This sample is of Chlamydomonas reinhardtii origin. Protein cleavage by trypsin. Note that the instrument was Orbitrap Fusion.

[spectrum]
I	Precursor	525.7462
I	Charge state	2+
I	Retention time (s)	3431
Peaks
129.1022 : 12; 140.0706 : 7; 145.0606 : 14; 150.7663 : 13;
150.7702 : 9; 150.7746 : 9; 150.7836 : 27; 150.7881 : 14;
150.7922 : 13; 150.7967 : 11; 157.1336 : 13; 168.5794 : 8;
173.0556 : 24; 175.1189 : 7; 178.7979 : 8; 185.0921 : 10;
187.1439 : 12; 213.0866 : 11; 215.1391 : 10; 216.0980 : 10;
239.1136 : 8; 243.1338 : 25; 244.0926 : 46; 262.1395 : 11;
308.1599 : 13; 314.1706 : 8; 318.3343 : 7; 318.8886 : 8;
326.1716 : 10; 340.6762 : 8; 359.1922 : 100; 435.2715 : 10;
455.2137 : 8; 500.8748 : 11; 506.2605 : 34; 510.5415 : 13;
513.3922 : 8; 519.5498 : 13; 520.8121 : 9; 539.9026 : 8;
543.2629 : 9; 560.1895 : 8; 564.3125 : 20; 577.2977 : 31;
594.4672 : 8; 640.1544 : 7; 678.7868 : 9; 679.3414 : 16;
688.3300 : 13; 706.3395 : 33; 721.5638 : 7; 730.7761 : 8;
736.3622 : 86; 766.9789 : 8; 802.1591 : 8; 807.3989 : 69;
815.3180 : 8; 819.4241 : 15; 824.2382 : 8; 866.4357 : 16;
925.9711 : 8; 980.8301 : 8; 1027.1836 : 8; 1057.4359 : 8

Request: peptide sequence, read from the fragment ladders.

The precursor sits at m/z 525.7462 with charge 2+, so the neutral mass is 1049.478 Da.

Start at 19.018 (water plus a proton) and follow the y series from the C-terminus:
y1 175.1189: +156.1011 = R
y3 435.2715: +260.1526 = a gap that fits F + L/I (order open)
y4 564.3125: +129.0410 = E
y5 679.3414: +115.0289 = D
y6 736.3622: +57.0208 = G
y7 807.3989: +71.0367 = A
Going from the last y ion to the whole peptide (MH+): 243.09 = a gap that fits D + Q, or E + N, or G + W (order open)

With a proton (1.007) as the starting point, the b ladder from the N-terminus reads:
b2 173.0556: +172.0483 = a gap that fits D + G (order open)
b3 244.0926: +71.0370 = A

These singly charged ions give only part of the sequence: [172.0483 Da]AAGDE[260.1526 Da]R.

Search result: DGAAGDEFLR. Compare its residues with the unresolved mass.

172.0483: DG, 172.048 by calculation
260.1526: FL, 260.152 by calculation
Whole peptide: calculated 1049.478 Da, measured 1049.478.

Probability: 0.99
Interpreted peaks: a2 at 145.0606, b2 at 173.0556, y1 at 175.1189, a3 at 216.0980, b3 at 244.0926, y3 at 435.2715, y4 at 564.3125, y5 at 679.3414, y6 at 736.3622, y7 at 807.3989